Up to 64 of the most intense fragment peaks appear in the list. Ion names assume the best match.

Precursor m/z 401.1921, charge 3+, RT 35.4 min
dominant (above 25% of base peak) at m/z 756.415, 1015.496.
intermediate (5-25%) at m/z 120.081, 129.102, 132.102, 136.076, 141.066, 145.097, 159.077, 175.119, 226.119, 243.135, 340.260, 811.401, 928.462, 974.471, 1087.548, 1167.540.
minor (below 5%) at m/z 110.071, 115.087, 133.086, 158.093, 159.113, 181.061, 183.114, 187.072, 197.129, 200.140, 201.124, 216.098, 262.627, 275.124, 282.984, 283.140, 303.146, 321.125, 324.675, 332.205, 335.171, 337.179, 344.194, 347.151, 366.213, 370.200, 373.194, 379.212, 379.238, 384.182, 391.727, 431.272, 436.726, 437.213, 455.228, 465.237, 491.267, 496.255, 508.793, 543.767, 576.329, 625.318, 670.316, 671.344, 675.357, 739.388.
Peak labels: [(756.415, "y(5)"), (1015.496, "y(8)"), (159.077, "a(2)"), (928.462, "y(7)"), (136.076, "imm(Y)"), (175.119, "y(1)"), (739.388, "y(5)-NH3"), (216.098, "ASG internal"), (576.329, "y(4)-NH3"), (543.767, "y(9)++"), (187.072, "b(2)"), (158.093, "y(1)-NH3"), (370.200, "y(5)-NH3++")]
Assignment: DASGDYRVYR (0.99)
Matched intensity: 54% | Bonds covered: 5 of 9 | Residues the ladder does not order: G4-D5, Y6-Y9

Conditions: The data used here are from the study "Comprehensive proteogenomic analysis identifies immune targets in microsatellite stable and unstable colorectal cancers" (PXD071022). The sample derives from Homo sapiens. Experimental condition: material: primary tumor tissue (colon); clinical group: colorectal adenocarcinoma; extract: HLA class I peptides (W6/32 immunoprecipitation). The peptides went into the measurement without being digested by a protease. Analysis was carried out on Orbitrap Ascend.